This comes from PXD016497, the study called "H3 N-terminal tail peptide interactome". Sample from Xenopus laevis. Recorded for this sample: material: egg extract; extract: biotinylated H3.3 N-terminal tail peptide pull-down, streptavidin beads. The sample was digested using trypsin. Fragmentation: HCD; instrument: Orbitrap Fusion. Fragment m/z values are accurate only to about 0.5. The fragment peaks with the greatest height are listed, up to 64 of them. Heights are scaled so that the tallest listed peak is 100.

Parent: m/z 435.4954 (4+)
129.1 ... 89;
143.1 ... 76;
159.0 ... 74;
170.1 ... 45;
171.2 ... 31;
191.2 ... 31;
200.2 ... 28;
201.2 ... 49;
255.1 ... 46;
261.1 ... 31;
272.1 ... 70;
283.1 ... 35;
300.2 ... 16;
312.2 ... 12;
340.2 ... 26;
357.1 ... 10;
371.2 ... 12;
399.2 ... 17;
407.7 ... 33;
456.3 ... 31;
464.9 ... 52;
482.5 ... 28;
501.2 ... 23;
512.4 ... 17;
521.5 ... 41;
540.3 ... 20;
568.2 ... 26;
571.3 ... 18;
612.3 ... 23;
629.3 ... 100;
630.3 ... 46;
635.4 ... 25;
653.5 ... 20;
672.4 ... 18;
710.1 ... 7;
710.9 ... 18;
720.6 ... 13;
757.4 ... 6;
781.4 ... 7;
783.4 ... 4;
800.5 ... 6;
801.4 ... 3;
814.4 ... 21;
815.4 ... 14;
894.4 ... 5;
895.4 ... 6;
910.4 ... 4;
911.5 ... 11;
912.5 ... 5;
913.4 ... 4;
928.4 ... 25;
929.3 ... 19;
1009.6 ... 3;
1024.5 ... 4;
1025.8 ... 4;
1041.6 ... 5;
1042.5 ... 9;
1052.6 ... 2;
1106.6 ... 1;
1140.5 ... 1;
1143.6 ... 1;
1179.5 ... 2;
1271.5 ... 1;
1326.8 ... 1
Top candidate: WIGLDLLNGKPRDNK 99%
PTMs: none | Formula: C78H127N23O22 | Calculated monoisotopic mass: 1737.9526 Da | Explained intensity: 53% | Backbone bonds with an ion: 9 of 14 | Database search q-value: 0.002 | Observed mass: 1737.952 Da | Stretches of unproven order: W1-I2, D5-L6, P11-D13, N14-K15
Peak identities: 129.1 y(1)-H2O, 159.0 Imm-W, 261.1 y(2), 272.1 a(2), 300.2 b(2), 357.1 b(3), 407.7 y(7)²⁺, 464.9 y(8)²⁺, 512.4 y(9)-H2O²⁺ or y(14)-H2O³⁺, 521.5 y(9)²⁺, 612.3 y(5)-NH3, 629.3 y(5), 630.3 y(5)+i, 635.4 y(11)²⁺, 720.6 y(13)²⁺, 757.4 y(6), 814.4 y(7), 815.4 y(7)+i, 910.4 y(8)-H2O, 911.5 y(8)-NH3, 912.5 y(8)-NH3+i, 928.4 y(8), 929.3 y(8)+i, 1024.5 y(9)-NH3, 1041.6 y(9)